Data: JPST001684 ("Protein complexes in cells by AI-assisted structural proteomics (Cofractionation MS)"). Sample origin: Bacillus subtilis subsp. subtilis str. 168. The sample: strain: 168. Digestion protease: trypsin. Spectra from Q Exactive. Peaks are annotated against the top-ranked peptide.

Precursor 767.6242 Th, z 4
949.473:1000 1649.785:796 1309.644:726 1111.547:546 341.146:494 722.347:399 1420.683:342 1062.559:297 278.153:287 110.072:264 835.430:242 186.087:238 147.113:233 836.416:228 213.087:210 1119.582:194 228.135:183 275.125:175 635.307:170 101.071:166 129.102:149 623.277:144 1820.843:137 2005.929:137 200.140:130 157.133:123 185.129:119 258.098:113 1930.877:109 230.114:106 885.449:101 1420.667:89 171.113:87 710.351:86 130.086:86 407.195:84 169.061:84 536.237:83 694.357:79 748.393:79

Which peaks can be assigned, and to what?
147.113 is y1+ +K, 278.153 is y2+ +M, 407.195 is y3+ +E, 536.237 is y4+ +E, 635.307 is y5+ +V, 748.393 is y6+ +I, 885.449 is y7+ +H, 1111.547 is y9+ +PE, 1309.644 is y11+ +PT, 1649.785 is y14+ +PDQ, 1820.843 is y16+ +GN, 2005.929 is y18+ +GQ, 185.129 is b2+ +LA, 623.277 is b6+, 722.347 is b7+ +V, 835.430 is b8+ +I, 949.473 is b9+ +N, 1062.559 is b10+ +L, 1119.582 is b11+ +G, 129.102 is y1-H2O+, 130.086 is y1-NH3+, 1420.683 is y12-NH3+, 710.351 is y12-H2O++, 157.133 is a2+, 171.113 is int(LG), 186.087 is int(GQ), 200.140 is int(IN-CO), 213.087 is int(PD), 228.135 is int(IN), 341.146 is int(PDQ), 101.071 is imm. Q, 110.072 is imm. H

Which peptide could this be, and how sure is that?
LAEGHDVINLGQGNPDQPTPEHIVEEMK
Estimated confidence: high, 99%

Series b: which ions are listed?
b2, b6, b7, b8, b9, b10 and b11.

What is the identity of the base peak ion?
m/z: 949.473 | Ion: b9+ | Description: the first 9 residues (LAEGHDVIN), charge 1+